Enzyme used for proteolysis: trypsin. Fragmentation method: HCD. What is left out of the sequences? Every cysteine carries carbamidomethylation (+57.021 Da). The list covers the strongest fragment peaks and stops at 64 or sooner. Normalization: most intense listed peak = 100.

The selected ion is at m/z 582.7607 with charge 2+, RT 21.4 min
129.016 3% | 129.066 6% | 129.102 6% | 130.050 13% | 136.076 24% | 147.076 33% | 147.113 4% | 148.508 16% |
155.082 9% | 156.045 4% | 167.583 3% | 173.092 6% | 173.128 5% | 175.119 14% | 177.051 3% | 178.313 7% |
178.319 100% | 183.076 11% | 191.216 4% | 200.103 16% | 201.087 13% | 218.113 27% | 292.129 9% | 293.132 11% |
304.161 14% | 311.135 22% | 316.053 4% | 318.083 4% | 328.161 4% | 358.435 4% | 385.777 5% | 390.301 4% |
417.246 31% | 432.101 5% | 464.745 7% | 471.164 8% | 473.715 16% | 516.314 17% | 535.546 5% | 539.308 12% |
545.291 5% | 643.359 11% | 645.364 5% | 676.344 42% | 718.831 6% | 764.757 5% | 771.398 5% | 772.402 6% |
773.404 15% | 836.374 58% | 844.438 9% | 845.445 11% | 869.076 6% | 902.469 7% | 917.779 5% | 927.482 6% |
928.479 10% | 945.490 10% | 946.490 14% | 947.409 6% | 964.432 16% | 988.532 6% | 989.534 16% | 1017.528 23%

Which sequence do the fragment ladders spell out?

The uncharged mass of the precursor at m/z 582.7607 (2+) is 1163.507 Da.

y ions in order from the C-terminus, measured from water plus a proton (19.018):
y1 175.119: +156.101 = R
y2 304.161: +129.042 = E
y3 417.246: +113.085 = L/I
y4 516.314: +99.068 = V
y5 676.344: +160.030 = C(+57.02)
y6 836.374: +160.030 = C(+57.02)
y7 964.432: +128.058 = Q
End of the y ladder to MH+: 200.08 = perhaps A + E (order unknown)

What the steps support is <200.08>QCCVLER; they leave the rest open. Any L could be I.

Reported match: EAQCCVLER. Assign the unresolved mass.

- EA: calculated 200.080, observed 200.08
Its calculated mass is 1163.506 Da, and the precursor gives 1163.507.

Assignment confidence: 0.99
Peak labels: {"836.374": "y6", "676.344": "y5", "417.246": "y3", "311.135": "b3-H2O", "516.314": "y4", "473.715": "y7-H2O++", "964.432": "y7", "304.161": "y2", "175.119": "y1", "201.087": "b2", "183.076": "b2-H2O", "471.164": "b4-H2O", "173.092": "a2", "947.409": "y7-NH3"}